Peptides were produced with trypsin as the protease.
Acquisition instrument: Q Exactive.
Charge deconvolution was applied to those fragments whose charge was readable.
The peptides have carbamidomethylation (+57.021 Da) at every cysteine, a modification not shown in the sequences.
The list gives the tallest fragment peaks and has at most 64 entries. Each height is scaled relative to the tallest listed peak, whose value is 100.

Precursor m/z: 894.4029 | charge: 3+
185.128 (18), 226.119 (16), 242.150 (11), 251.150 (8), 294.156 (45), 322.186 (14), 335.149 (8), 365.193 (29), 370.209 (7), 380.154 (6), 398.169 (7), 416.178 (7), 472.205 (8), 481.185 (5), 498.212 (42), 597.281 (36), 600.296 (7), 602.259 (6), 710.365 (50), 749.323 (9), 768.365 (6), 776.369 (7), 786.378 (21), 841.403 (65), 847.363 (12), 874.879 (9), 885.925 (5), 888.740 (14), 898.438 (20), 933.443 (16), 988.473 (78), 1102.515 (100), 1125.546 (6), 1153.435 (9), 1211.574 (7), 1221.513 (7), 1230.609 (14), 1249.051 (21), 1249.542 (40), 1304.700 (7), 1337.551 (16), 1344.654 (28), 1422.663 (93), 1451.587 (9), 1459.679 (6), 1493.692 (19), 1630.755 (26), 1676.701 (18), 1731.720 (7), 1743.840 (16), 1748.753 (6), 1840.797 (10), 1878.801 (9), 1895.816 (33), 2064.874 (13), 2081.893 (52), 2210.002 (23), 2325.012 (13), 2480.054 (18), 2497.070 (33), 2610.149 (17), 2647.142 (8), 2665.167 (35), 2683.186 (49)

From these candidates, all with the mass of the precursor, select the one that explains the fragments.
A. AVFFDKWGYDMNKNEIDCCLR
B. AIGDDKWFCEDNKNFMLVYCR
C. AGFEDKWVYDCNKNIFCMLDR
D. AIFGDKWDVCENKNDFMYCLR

B, peptide AIGDDKWFCEDNKNFMLVYCR. How many b and y ions does each candidate match? 1 for A, 29 for B, 5 for C and 7 for D.

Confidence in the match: 0.99
Ions assigned: y2 = 335.149, y3 = 498.212, y4 = 597.281, y5 = 710.365, y6 = 841.403, y7 = 988.473, y8 = 1102.515, y9 = 1230.609, y10 = 1344.654, y11 = 1459.679, y13 = 1748.753, y13++ = 874.879, y14 = 1895.816, y15 = 2081.893, y16 = 2210.002, y17 = 2325.012, y19 = 2497.070, y19++ = 1249.051, y20 = 2610.149, b2 = 185.128, b3 = 242.150, b5 = 472.205, b6 = 600.296, b7 = 786.378, b8 = 933.443, b11 = 1337.551, b12 = 1451.587, b14++ = 847.363, b15 = 1840.797, y3-NH3 = 481.185, y13-NH3 = 1731.720, y14-NH3 = 1878.801, y15-NH3 = 2064.874, y19-NH3 = 2480.054, b7-H2O = 768.365, b14-NH3 = 1676.701, internal GDDK = 416.178, y19++ iso1 = 1249.542